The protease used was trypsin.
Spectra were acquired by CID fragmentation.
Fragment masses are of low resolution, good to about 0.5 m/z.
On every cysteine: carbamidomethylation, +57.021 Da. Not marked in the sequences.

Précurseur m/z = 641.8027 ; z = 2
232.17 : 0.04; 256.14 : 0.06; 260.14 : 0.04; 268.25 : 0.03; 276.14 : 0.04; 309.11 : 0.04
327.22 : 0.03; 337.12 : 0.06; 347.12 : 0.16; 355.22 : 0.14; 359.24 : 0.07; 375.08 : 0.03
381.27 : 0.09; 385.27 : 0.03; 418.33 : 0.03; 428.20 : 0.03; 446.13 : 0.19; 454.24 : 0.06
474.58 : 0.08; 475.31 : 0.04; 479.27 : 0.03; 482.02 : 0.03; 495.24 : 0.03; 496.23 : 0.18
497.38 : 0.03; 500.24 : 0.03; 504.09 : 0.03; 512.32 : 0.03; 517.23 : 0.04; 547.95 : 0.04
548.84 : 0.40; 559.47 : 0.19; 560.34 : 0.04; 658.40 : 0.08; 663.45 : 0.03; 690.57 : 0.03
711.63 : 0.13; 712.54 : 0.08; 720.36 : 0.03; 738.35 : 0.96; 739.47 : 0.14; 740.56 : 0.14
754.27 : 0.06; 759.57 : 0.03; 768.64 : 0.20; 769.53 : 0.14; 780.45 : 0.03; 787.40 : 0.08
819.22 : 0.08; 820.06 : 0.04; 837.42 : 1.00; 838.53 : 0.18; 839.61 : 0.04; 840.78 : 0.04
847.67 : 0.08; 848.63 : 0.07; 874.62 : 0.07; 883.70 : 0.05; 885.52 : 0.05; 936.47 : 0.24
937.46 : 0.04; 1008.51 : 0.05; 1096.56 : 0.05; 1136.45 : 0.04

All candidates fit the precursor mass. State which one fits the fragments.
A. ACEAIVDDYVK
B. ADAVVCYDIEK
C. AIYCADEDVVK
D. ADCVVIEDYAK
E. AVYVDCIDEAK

Which one? D, ADCVVIEDYAK. Count the b and y ions that match: 5 for A, 5 for B, 1 for C, 12 for D and 5 for E.

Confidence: confident
Interpreted peaks: b3 (347.12) | y3 (381.27) | b4-H2O (428.20) | b4 (446.13) | y4-NH3 (479.27) | y4 (496.23) | y4 isotope (497.38) | a5 (517.23) | y9++ (548.84) | b6 (658.40) | y6-H2O (720.36) | y6 (738.35) | y6 isotope (739.47) | b7 (787.40) | y7 (837.42) | y7 isotope (838.53) | y8 (936.47) | y8 isotope (937.46) | y9 (1096.56) | b10 (1136.45)